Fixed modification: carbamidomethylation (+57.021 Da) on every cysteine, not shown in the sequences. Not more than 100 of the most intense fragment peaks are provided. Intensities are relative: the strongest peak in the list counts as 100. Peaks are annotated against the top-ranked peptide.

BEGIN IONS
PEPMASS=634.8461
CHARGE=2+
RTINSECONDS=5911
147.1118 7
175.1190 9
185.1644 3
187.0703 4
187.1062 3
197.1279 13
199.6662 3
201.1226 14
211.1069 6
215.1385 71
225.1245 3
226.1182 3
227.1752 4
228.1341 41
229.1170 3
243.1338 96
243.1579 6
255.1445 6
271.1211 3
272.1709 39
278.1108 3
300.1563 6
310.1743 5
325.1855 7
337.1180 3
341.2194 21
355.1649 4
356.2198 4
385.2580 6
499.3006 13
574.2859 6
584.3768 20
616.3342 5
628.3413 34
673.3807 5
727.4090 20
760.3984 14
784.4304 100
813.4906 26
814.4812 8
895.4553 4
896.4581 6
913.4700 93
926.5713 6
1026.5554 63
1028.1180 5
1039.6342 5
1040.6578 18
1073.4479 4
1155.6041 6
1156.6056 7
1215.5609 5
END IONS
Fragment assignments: y(1) (175.1190); y(2) (272.1709); y(3) (385.2580); y(4) (499.3006); y(5) (628.3413); y(6) (727.4090); y(7) (784.4304); y(8) (913.4700); y(9) (1026.5554); y(10) (1155.6041); b(2) (243.1338); b(3) (356.2198); y(2)-NH3 (255.1445); y(8)-H2O (895.4553); y(8)-NH3 (896.4581); b(2)-H2O (225.1245); a(2) (215.1385); int EG (187.0703); int VE-CO (201.1226); int VE-H2O (211.1069); int NI (228.1341); int VE (229.1170); int IEG (300.1563); int NIP (325.1855); y(10) iso1 (1156.6056)
Top candidate: LEIEGVENIPR (prob. 99%)
Mods: none | Calculated monoisotopic mass: 1267.6772 Da | Precursor mass error: +0.3 ppm | Matched intensity: 76% | Backbone bonds with an ion: 10 of 10 | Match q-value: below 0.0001 | Taxon: Bdellovibrio bacteriovorus | Observed mass: 1267.678 Da | Stretches of unproven order: none

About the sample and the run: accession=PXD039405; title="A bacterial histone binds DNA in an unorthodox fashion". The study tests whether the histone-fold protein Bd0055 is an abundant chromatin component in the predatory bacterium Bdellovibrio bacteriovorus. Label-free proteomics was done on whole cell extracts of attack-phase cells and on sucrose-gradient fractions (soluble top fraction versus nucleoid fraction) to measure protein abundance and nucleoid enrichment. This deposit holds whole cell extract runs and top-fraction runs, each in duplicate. Sample conditions: organism: Bdellovibrio bacteriovorus; material: cells; extract: whole cell extract; method: Q Exactive, HCD, 120 min gradient. The peptides result from digestion with trypsin. These are HCD spectra.